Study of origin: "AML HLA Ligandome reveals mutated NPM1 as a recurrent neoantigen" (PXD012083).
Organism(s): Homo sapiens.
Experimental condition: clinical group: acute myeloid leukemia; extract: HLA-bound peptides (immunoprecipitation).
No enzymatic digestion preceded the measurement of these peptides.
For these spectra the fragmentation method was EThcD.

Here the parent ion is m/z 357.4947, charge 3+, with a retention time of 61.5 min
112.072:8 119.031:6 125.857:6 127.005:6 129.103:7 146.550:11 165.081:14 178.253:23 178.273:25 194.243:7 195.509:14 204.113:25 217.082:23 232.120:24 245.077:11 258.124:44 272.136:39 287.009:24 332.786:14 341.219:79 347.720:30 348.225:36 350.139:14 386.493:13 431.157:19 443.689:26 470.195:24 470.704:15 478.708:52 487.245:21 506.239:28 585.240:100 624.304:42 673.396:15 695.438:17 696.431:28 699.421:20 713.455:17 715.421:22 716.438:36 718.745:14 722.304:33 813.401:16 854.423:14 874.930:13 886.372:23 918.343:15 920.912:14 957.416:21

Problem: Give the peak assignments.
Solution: z4 (487.25) | z5 +H (624.30) | b2 +DE (245.08) | b3 +W (431.16) | b7++ (470.20) | c4 (585.24) | c5 +H (722.30) | c7++ +YA (478.71) | a2 (217.08)

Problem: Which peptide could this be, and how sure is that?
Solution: DEWHHYAL
Assignment confidence: high

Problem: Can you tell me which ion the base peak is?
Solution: For m/z 585.240, the assignment is c4: the first 4 residues (DEWH), charge 1+.

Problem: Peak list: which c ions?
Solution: c4, c5 and c7.

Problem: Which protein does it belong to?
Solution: Calsyntenin-3 (CLSTN3, Q9BQT9), residues 445 to 452.

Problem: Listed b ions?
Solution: b2, b3 and b7.